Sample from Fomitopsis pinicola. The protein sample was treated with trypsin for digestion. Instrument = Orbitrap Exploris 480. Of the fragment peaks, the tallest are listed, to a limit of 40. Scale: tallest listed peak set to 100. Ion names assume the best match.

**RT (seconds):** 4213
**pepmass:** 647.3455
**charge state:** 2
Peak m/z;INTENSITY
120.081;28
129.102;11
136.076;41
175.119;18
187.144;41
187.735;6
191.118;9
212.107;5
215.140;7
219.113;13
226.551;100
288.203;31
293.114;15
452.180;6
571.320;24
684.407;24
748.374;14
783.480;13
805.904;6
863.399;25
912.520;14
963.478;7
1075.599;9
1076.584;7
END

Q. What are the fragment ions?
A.
175.119 y1
288.203 y2
571.320 y5
684.407 y6
783.480 y7
912.520 y8
219.113 b2
191.118 a2
293.114 YE internal
120.081 immonium F
136.076 immonium Y

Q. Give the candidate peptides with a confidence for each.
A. FAYEVIPADIR, probability 0.99

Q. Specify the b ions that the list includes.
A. b2.